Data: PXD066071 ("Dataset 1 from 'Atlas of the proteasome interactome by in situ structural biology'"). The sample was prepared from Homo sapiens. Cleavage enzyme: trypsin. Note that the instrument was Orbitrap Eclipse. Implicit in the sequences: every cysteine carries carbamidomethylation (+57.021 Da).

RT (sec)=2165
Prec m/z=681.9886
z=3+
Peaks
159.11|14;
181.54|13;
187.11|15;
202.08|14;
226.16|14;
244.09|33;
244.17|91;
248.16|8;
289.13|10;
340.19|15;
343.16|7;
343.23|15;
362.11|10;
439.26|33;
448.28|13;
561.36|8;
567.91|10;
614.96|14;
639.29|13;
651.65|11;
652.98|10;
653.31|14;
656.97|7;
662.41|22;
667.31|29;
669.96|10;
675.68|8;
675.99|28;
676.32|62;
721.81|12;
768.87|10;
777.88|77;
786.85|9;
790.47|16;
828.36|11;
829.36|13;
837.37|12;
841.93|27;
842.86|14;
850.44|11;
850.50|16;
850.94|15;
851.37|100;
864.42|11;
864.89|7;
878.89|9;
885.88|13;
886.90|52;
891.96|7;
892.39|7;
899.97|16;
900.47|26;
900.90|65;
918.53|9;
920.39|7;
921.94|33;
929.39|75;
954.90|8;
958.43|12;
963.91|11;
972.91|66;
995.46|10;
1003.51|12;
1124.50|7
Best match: no confident match
Precursor neutral mass: 2042.944 Da